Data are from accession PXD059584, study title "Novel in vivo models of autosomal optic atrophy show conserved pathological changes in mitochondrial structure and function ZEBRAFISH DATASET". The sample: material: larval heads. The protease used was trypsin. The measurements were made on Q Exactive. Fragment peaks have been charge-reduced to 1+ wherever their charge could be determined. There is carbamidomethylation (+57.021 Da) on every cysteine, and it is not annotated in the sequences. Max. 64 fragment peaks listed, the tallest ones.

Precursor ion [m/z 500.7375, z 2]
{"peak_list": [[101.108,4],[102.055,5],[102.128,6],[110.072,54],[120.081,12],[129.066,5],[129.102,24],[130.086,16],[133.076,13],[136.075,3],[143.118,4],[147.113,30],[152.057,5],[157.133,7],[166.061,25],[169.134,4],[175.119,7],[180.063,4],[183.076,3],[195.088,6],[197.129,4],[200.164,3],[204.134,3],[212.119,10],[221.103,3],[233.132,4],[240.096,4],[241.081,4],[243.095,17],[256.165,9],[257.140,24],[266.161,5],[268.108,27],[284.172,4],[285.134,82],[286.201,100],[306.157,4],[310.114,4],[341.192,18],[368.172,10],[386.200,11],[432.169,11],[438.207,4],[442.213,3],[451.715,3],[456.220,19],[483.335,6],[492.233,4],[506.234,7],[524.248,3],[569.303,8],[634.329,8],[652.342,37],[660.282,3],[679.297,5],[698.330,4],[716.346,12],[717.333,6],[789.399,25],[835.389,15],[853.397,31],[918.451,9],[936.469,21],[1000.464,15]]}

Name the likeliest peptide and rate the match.
* FHM[Oxidation]IN[Deamidated]GHK [confident]

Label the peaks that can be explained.
101.11 -> imm K, 110.07 -> imm H, 120.08 -> imm F, 129.10 -> y1-H2O+, 130.09 -> y1-NH3+, 147.11 -> y1+, 257.14 -> a2+, 266.16 -> y2-H2O+, 284.17 -> y2+, 285.13 -> b2+, 310.11 -> int. N[Deamidated]GH, 341.19 -> y3+, 368.17 -> b3-CH4SO+, 432.17 -> b3+, 438.21 -> y4-H2O+, 456.22 -> y4+, 569.30 -> y5+, 652.34 -> y6-CH4SO+, 660.28 -> b5+, 789.40 -> y7-CH4SO+, 853.40 -> y7+, 1000.46 -> precursor+

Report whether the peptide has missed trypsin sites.
No.

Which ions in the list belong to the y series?
y1, y2, y3, y4, y5 and y7.